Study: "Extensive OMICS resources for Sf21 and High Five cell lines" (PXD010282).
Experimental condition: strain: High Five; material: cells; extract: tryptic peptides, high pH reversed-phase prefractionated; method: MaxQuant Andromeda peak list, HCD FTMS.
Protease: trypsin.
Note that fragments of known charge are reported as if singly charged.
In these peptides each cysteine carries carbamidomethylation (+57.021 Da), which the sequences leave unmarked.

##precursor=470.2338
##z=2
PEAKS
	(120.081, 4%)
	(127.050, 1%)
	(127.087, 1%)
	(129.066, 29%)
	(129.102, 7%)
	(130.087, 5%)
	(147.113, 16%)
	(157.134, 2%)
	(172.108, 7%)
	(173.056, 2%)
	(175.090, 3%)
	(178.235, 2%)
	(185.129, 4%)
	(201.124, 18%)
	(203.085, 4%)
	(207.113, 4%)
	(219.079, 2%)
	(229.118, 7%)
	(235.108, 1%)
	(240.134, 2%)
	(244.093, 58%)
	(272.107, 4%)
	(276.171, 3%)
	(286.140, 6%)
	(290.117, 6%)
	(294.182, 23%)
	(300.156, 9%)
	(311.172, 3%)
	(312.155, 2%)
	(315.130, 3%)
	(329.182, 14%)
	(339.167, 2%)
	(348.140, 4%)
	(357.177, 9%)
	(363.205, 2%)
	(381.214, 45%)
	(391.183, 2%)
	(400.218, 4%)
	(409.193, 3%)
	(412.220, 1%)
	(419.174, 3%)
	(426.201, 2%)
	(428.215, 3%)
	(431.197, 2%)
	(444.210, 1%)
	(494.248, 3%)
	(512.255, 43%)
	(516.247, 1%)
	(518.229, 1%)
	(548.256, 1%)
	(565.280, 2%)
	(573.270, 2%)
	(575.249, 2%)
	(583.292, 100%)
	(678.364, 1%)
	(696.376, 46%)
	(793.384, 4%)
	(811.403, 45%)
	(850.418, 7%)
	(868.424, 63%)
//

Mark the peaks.
147.113 [y1 +K]; 294.182 [y2 +F]; 381.214 [y3 +S]; 512.255 [y4 +M]; 583.292 [y5 +A]; 696.376 [y6 +L]; 811.403 [y7 +D]; 868.424 [y8 +G]; 129.066 [b2 +AG]; 244.093 [b3 +D]; 357.177 [b4 +L]; 428.215 [b5 +A]; 129.102 [y1-H2O]; 130.087 [y1-NH3]; 276.171 [y2-H2O]; 363.205 [y3-H2O]; 494.248 [y4-H2O]; 565.280 [y5-H2O]; 678.364 [y6-H2O]; 850.418 [y8-H2O]; 426.201 [y8-NH3^2]; 339.167 [b4-H2O]; 329.182 [a4]; 400.218 [a5]; 157.134 [int LA-CO]; 173.056 [int GD]; 175.090 [int AM-CO]; 185.129 [int LA]; 201.124 [int DL-CO]; 203.085 [int AM]; 207.113 [int SF-CO]; 219.079 [int MS]; 229.118 [int DL]; 235.108 [int SF]; 272.107 [int AMS-H2O]; 286.140 [int GDL]; 290.117 [int AMS]; 300.156 [int DLA]; 431.197 [int DLAM]; 120.081 [imm(F)]

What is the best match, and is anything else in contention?
AGDLAMSFK
Match confidence: 99%
Alternatives: none found

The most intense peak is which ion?
The ion at m/z 583.292 is y5, corresponding to the last 5 residues (AMSFK), charge 1+.